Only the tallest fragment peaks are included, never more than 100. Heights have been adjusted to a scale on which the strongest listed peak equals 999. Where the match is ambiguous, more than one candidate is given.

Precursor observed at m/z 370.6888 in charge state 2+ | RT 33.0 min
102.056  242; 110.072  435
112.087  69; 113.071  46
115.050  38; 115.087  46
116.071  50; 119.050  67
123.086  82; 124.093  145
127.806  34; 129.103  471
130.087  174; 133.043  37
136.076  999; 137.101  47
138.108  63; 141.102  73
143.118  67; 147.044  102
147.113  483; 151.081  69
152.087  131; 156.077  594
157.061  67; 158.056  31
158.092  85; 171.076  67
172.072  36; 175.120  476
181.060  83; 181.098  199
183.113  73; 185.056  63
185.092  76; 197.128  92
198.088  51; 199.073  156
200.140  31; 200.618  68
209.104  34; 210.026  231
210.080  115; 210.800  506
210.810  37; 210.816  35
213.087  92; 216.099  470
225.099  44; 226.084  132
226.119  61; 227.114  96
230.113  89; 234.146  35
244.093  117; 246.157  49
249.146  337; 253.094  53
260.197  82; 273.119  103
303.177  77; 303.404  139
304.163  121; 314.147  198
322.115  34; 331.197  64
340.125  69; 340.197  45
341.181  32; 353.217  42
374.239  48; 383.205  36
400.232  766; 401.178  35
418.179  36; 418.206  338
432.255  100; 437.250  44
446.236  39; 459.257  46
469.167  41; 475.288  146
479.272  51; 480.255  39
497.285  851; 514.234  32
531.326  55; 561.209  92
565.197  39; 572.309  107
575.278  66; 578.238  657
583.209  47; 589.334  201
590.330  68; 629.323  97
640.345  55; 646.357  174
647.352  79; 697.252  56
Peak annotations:
y1 175.120
y2 246.157
y3 303.177
y4 400.232
y4(2+) 200.618
y5 497.285
y5(2+) 249.146
b2 244.093
y1-NH3 158.092
y4-NH3 383.205
y5-NH3 480.255
b2-H2O 226.084
a2 216.099
internal PGA 226.119
immonium E 102.056
immonium R-NH3 112.087
Candidates, best first:
- NEPPGAR (98%)
Modifications: none
Error: +2.4 ppm
Share of listed intensity explained: 27%
Bond coverage: 5 of 6
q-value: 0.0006
Precursor neutral mass: 739.363 Da

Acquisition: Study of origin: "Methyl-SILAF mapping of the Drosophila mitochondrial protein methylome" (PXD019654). The sample was taken from Drosophila melanogaster. enzyme=trypsin. The data were collected using HCD fragmentation.